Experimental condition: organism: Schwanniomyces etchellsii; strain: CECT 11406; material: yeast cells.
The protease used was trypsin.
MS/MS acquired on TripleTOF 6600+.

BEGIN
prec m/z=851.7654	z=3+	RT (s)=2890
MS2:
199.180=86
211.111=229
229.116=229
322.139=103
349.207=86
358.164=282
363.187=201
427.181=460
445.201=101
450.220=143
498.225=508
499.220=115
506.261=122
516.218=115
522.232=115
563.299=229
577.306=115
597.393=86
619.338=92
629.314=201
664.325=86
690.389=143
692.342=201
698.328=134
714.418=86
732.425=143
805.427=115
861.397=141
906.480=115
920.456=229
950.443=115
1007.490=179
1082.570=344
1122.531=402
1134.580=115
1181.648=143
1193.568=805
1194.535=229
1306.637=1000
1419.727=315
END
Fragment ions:
m/z 363.187: y(3)
m/z 450.220: y(4)
m/z 563.299: y(5)
m/z 692.342: y(6)
m/z 805.427: y(7)
m/z 920.456: y(8)
m/z 1007.490: y(9)
m/z 1122.531: y(10)
m/z 1193.568: y(11)
m/z 1306.637: y(12)
m/z 1419.727: y(13)
m/z 229.116: b(2)
m/z 358.164: b(3)
m/z 445.201: b(4)
m/z 629.314: b(6)
m/z 950.443: b(9)
m/z 1134.580: b(11)
m/z 211.111: b(2)-H2O
m/z 427.181: b(4)-H2O
m/z 498.225: b(5)-H2O
m/z 698.328: b(7)-H2O
m/z 861.397: b(8)-H2O
m/z 322.139: int(SYA)
Top hit: [+42.0106]-SVESALSYAALILADSDIEISSEK
Reliability: secure, 99%
Molecular formula: C111H181N25O43 | Calculated monoisotopic mass: 2552.2745 Da | Mass error: -0.1 ppm | Intensity explained: 74% | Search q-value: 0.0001 | Measured neutral mass: 2552.274 Da | Stretches of unproven order: S1-V2, A5-L6, S7-A9, A10-L11, S22-K24